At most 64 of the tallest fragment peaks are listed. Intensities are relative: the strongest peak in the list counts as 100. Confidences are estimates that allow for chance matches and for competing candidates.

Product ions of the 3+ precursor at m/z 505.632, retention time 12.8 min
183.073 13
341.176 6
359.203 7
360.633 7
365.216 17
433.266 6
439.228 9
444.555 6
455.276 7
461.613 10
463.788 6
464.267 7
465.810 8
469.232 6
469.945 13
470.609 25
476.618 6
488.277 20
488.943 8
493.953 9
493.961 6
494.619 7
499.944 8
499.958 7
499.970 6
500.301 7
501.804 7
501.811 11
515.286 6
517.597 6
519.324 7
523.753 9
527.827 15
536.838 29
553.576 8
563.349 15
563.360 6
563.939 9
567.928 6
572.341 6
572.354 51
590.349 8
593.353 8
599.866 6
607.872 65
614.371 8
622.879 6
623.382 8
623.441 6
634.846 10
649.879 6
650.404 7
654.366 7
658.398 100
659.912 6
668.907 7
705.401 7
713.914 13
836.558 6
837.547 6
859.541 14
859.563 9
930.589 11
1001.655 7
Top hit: AQTAAAAAPRIKKFA
Reliability: firm
PTMs: none
Molecular formula: C68H115N21O18
Share of listed intensity explained: 43%
Backbone bonds with an ion: 7 of 14
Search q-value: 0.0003
Taxon: Mus musculus
Residues whose order the peaks leave open: A1-Q2, P9-K12, K13-A15
Fragment ions: b2-NH3 = 183.073, y3 = 365.216, precursor-NH3^3 = 499.958, y10^2 = 536.838, y11^2 = 572.354, y12^2 = 607.872, y13-NH3^2 = 649.879, y13^2 = 658.398, y14-NH3^2 = 713.914, y7 = 859.541, y8 = 930.589

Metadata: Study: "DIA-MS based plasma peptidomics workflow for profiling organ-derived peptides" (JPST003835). Sample from Mus musculus. Sample conditions: material: hippocampus; extract: endogenous peptide extract. The peptides were not produced by a protease digestion step. The instrument used was timsTOF HT.